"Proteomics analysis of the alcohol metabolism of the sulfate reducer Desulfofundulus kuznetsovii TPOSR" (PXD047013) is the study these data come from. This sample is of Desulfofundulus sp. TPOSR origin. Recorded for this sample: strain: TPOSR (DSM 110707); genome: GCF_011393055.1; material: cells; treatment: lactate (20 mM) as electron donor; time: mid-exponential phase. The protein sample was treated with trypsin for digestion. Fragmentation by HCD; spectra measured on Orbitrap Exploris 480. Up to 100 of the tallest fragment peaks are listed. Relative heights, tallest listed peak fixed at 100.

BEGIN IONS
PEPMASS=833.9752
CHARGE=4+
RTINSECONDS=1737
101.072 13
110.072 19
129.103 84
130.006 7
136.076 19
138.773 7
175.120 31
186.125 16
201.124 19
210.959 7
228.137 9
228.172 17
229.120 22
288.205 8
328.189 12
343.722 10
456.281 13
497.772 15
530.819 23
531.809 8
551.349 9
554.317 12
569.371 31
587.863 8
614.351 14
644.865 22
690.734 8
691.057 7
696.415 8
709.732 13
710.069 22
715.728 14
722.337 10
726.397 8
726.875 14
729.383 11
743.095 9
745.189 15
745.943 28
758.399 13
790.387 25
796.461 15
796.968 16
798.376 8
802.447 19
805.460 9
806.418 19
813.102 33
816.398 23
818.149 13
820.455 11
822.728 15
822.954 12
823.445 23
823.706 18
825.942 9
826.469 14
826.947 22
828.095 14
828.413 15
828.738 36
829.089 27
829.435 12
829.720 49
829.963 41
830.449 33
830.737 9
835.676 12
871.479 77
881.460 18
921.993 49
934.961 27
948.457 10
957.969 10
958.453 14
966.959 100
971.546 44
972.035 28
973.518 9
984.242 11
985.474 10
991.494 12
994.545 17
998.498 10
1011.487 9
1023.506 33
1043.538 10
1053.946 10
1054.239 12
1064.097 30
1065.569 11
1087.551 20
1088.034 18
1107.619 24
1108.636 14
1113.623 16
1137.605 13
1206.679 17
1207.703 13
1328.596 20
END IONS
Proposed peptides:
  VGAEVRPGDILVGKVTPKGETELTAEERLLR | 0.90
Chemical formula: C145H250N42O47 | Matched intensity: 34% | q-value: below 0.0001 | Stretches of unproven order: V1-A3, E4-D9, K18-E26, E27-L29
What each peak is: 175.12 [y1], 288.21 [y2], 343.72 [y5++], 822.95 [y14++], 871.48 [y15++], 921.99 [y16++], 971.55 [y17++], 690.73 [y18+++], 1064.10 [y19++], 709.73 [y19+++], 1113.62 [y20++], 818.15 [y22+++], 228.14 [b3], 881.46 [b9], 994.55 [b10], 497.77 [b10++], 1107.62 [b11], 554.32 [b11++], 1206.68 [b12], 696.42 [b14++], 745.94 [b15++], 796.46 [b16++], 129.10 [a2], 829.72 [precursor-NH3++++], 710.07 [y19+++ isotope], 796.97 [b16++ isotope]